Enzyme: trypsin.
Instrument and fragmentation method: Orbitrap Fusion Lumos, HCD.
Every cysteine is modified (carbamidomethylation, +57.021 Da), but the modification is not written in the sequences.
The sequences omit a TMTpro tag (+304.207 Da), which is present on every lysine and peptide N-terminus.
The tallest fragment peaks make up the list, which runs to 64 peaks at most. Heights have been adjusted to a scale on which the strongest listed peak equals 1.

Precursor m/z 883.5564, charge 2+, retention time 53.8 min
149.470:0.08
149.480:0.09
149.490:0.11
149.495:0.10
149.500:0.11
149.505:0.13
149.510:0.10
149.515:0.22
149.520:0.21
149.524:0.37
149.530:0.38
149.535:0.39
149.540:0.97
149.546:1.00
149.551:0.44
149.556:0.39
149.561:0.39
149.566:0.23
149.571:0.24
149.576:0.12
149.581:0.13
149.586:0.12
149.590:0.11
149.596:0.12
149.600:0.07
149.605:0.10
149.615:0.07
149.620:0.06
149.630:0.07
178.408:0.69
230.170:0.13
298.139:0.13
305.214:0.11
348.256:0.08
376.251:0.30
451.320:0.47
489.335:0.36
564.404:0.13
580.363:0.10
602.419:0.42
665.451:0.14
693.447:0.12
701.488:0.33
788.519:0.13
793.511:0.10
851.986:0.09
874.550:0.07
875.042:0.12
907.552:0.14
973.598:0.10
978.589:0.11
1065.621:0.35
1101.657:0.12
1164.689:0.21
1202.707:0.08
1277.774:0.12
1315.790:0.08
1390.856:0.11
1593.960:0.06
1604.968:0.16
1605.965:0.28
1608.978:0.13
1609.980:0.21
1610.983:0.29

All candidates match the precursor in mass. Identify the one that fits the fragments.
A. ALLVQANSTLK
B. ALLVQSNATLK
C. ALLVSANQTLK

Option C.

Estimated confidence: secure
Ion assignments: 451.320: y(1), 564.404: y(2), 665.451: y(3), 793.511: y(4), 907.552: y(5), 978.589: y(6), 1065.621: y(7), 1164.689: y(8), 1277.774: y(9), 1390.856: y(10), 376.251: b(1), 489.335: b(2), 602.419: b(3), 701.488: b(4), 788.519: b(5), 973.598: b(7), 1101.657: b(8), 1202.707: b(9), 1315.790: b(10), 348.256: a(1), 874.550: prec-H2O^2+, 875.042: prec-NH3^2+, 305.214: intact tag